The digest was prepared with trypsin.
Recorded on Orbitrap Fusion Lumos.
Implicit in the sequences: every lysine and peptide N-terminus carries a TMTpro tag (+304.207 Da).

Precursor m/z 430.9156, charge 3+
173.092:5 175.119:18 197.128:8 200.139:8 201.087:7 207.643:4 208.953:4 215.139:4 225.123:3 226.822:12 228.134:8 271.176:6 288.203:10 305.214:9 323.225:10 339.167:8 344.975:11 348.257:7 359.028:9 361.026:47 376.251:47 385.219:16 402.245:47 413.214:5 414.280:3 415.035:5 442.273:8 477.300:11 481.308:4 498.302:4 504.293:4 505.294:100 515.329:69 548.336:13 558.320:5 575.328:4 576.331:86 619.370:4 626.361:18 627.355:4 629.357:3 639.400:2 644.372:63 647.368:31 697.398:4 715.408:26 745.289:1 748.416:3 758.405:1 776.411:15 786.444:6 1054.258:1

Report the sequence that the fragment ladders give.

Precursor neutral mass is 1289.725 Da (m/z 430.9156, charge state 3+).

Here is the y series, read from the C-terminus and starting from water plus a proton (19.018):
y1 175.119: +156.101 = R
y2 288.203: +113.084 = L/I
y3 402.245: +114.042 = N
y4 515.329: +113.084 = L/I
y5 644.372: +129.043 = E
y6 715.408: +71.036 = A
y7 786.444: +71.036 = A
Going from the last y ion to the whole peptide (MH+): 504.29 = a gap that may be A + E, or C + P, after taking off the terminal +304.21 (this step gives no order)

From a start of one proton (1.007), the b ions read from the N-terminal end:
b1 376.251: +375.244 = A with the terminal +304.21
b2 505.294: +129.043 = E
b3 576.331: +71.037 = A
b4 647.368: +71.037 = A
b5 776.411: +129.043 = E

The match is the peptide AEAAEINLR. Its calculated mass is 1289.726 Da. The steps do not tell L from I, so the letters chosen there are not shown by the ladders.

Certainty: 99%
Peak identities:
505.294  b2
576.331  b3
515.329  y4
644.372  y5
376.251  b1
402.245  y3
647.368  b4
715.408  y6
175.119  y1
626.361  y5-H2O
385.219  y3-NH3
776.411  b5
548.336  a3
477.300  a2
288.203  y2
305.214  tag ion
228.134  internal-IN
200.139  internal-IN-CO
201.087  internal-EA
348.257  a1
271.176  y2-NH3
786.444  y7
173.092  internal-EA-CO
558.320  b3-H2O
498.302  y4-NH3
619.370  a4
697.398  y6-H2O
629.357  b4-H2O
748.416  a5
758.405  b5-H2O